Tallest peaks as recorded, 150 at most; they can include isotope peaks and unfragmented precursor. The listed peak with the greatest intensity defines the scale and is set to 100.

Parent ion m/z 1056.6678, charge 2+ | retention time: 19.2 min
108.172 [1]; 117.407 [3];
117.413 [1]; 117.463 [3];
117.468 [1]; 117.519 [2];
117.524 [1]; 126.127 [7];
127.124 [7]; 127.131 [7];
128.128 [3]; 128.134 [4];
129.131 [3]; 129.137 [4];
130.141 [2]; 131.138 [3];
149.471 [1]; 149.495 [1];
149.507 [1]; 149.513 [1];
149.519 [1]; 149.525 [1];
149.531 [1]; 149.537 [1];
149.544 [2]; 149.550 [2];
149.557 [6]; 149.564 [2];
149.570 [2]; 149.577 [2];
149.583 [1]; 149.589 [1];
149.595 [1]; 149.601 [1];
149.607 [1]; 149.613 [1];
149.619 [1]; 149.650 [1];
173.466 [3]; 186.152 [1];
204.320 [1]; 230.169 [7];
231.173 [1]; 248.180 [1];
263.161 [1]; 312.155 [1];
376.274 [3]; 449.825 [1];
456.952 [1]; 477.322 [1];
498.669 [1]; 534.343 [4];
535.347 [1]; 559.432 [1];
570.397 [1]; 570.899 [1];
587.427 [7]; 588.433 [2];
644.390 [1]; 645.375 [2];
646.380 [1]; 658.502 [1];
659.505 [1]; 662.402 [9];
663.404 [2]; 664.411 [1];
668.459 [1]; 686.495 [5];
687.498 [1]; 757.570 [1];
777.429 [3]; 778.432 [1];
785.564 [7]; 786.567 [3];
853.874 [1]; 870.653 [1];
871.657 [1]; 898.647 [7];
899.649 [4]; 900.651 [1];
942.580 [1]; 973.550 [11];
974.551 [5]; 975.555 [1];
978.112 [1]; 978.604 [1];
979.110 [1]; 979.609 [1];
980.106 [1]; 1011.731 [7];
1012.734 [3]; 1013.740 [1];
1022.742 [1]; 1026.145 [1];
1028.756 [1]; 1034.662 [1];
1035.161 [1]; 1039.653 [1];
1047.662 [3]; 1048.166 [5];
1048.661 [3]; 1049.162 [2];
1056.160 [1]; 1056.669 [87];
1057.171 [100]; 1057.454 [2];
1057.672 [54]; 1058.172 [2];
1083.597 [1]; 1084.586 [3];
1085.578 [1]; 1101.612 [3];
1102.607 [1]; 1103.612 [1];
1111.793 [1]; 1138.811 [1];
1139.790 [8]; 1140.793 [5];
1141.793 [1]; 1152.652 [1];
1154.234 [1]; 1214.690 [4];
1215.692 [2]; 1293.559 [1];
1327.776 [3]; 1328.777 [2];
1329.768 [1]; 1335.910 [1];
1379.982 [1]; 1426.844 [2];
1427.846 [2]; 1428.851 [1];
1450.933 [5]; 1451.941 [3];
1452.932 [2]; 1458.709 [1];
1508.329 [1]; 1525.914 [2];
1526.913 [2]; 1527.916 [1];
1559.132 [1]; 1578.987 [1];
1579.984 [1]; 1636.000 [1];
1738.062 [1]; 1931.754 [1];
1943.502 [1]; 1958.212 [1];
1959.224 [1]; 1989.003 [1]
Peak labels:
y1+ 376.27
y2+ 477.32
y3+ 534.34
y4+ 662.40
y5+ 777.43
y7+ 973.55
y8+ 1101.61
y9+ 1214.69
y10+ 1327.78
y11+ 1426.84
y12+ 1525.91
b1+ 587.43
b2+ 686.50
b3+ 785.56
b4+ 898.65
b5+ 1011.73
b6+ 1139.79
b6++ 570.40
b8+ 1335.91
b8++ 668.46
b9+ 1450.93
b10+ 1578.99
y4-H2O+ 644.39
y4-NH3+ 645.38
y8-H2O+ 1083.60
y8-NH3+ 1084.59
a1+ 559.43
a2+ 658.50
a3+ 757.57
a4+ 870.65
a6+ 1111.79
p-H2O++ 1047.66
p-NH3++ 1048.17
p++ 1056.67
internal PVD 312.16
tag ion 230.17
reporter ion 126.13
reporter ion 127.12
reporter ion 127.13
reporter ion 128.13
reporter ion 128.13
reporter ion 129.13
reporter ion 129.14
reporter ion 130.14
reporter ion 131.14
tag ion iso1 231.17
y3+ iso1 535.35
b6++ iso1 570.90
b1+ iso1 588.43
y4-NH3+ iso1 646.38
a2+ iso1 659.51
y4+ iso1 663.40
y4+ iso2 664.41
b2+ iso1 687.50
y5+ iso1 778.43
b3+ iso1 786.57
a4+ iso1 871.66
b4+ iso1 899.65
b4+ iso2 900.65
y7+ iso1 974.55
y7+ iso2 975.56
b5+ iso1 1012.73
b5+ iso2 1013.74
p-NH3++ iso1 1048.66
p-NH3++ iso2 1049.16
p++ iso1 1057.17
p++ iso2 1057.67
p++ iso3 1058.17
y8+ iso1 1102.61
y8+ iso2 1103.61
b6+ iso1 1140.79
b6+ iso2 1141.79
y9+ iso1 1215.69
y10+ iso1 1328.78
y11+ iso1 1427.85
y11+ iso2 1428.85
b9+ iso1 1451.94
y12+ iso1 1526.91
y12+ iso2 1527.92
b10+ iso1 1579.98
ID: [TMT6plex]-K[TMT6plex]VVIIQPVDQGTK[TMT6plex] [0.99]
PTMs: a TMT 6/10/11-plex tag on the N-terminus, a TMT 6/10/11-plex tag on K1 and a TMT 6/10/11-plex tag on K13; Monoisotopic mass: 2111.3287 Da; Precursor mass error: -3.6 ppm; Bond coverage: 11 of 12; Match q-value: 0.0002; Taxon: Chaetomium thermophilum; Residues whose order the peaks leave open: P7-V8

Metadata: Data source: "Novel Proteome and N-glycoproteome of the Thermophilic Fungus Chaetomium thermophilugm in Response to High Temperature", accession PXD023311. The sample is from Thermochaetoides thermophila. Sample details: strain: CGMCC 3.17990; material: mycelium; medium: CCM medium; time: 3 days growth; temperature: 30, 50 and 55 °C mixed in one TMT set; fraction: 3. The proteins had been digested by trypsin. Fragmentation by HCD; spectra measured on Q Exactive Plus.